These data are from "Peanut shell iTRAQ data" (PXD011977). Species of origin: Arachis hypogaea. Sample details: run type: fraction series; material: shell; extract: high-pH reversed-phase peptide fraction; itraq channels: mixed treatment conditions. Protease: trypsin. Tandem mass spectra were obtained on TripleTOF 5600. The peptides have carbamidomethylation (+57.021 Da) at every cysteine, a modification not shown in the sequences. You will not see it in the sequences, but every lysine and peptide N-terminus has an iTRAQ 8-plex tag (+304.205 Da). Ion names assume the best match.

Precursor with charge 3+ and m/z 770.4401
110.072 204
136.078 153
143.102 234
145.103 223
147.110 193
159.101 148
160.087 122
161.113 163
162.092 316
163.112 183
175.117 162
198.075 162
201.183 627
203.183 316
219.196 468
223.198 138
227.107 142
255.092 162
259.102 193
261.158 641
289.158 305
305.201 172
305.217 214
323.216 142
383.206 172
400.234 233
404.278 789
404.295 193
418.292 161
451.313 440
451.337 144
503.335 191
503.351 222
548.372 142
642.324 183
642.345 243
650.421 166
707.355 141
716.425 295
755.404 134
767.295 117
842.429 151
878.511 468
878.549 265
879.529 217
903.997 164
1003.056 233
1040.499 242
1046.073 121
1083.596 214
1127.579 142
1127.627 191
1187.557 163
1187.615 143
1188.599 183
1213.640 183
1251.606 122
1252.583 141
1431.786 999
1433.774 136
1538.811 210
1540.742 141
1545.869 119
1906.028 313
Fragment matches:
1431.786 y(10)
404.278 b(1)
451.313 y(1)
1906.028 y(14)
503.351 b(2)
650.421 b(3)
903.997 y(13)(2+)
1545.869 b(11)
Candidate: VVFLDPERPTSALEK (prob. 90%)
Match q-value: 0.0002
Stretches of unproven order: L4-D5, P6-S11, A12-E14